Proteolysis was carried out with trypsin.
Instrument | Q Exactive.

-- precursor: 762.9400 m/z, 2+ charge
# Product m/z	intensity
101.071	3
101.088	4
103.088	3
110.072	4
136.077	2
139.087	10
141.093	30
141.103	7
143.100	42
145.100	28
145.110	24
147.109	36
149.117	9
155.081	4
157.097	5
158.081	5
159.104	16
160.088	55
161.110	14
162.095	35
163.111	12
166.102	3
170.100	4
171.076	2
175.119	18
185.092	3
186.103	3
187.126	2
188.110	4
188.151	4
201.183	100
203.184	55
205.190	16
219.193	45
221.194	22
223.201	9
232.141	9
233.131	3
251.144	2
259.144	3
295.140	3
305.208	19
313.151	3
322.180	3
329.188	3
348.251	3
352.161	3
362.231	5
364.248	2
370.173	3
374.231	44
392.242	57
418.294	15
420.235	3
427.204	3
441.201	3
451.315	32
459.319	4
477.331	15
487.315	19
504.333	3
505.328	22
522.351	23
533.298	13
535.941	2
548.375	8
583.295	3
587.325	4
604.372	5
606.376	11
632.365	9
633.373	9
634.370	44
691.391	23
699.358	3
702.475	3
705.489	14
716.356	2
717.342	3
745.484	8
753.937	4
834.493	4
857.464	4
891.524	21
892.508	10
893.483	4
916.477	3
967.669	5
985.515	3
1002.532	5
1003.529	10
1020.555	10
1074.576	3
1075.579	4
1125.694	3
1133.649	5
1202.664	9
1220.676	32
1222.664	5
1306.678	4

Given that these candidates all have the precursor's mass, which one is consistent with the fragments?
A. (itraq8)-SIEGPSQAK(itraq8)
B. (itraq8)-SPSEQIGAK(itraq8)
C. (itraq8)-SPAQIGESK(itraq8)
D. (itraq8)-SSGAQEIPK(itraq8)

The answer is A. Number of matched b and y ions: 12 for A, 6 for B, 4 for C and 5 for D.

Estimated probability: 99%
Peak assignments: 392.242 b1, 634.370 b3, 451.315 y1, 522.351 y2, 691.391 b4, 505.328 b2, 891.524 y6, 487.315 b2-H2O, 477.331 a2, 606.376 a3, 1003.529 b7, 1020.555 y7, 1133.649 y8, 834.493 y5, 753.937 p-H2O^2, 1075.579 b8 isotope, 857.464 b6-H2O, 985.515 b7-H2O, 1074.576 b8, 313.151 int. PSQ, 101.071 Q immonium, 370.173 int. GPSQ, 295.140 int. PSQ-H2O, 364.248 a1